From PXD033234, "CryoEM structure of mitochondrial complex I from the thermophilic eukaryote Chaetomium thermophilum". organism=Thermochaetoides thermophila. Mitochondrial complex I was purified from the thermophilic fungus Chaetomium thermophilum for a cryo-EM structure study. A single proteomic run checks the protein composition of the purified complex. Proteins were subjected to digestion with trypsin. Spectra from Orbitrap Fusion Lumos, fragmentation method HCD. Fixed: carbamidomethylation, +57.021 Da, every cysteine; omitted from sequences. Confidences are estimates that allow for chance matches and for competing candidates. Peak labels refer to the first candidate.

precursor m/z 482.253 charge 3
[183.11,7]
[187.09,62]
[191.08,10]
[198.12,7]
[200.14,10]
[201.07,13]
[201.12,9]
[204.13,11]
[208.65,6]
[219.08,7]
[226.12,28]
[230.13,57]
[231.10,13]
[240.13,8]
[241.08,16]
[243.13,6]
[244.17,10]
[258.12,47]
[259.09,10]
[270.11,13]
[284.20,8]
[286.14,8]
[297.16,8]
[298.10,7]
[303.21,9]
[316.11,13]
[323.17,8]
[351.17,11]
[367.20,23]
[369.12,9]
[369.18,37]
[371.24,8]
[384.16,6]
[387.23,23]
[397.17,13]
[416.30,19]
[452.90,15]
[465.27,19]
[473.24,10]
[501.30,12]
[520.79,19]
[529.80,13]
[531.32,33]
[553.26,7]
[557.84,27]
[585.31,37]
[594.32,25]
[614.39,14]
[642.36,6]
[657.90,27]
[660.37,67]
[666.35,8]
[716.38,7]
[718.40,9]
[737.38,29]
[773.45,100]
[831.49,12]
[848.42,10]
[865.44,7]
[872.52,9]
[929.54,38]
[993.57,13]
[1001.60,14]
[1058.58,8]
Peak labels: 200.14 is y3-17^2+; 208.65 is y3^2+; 230.13 is a2; 231.10 is internal-EE-28; 241.08 is internal-EE-18; 243.13 is internal-LE; 258.12 is b2; 259.09 is internal-EE; 286.14 is internal-EGV; 298.10 is internal-EEG-18; 303.21 is y2; 316.11 is internal-EEG; 387.23 is y6^2+; 416.30 is y3; 465.27 is y8^2+; 520.79 is y9-18^2+; 529.80 is y9^2+; 531.32 is y4; 585.31 is y10-18^2+; 594.32 is y10^2+; 642.36 is y5-18; 660.37 is y5; 773.45 is y6; 872.52 is y7; 929.54 is y8; 1058.58 is y9
Sequences that fit:
#1 AWEEGVLEDLKR [99%]
Modified residues: none
Monoisotopic mass: 1443.7358 Da
Matched intensity: 54%
Protein's organism: Chaetomium thermophilum
Precursor neutral mass: 1443.737 Da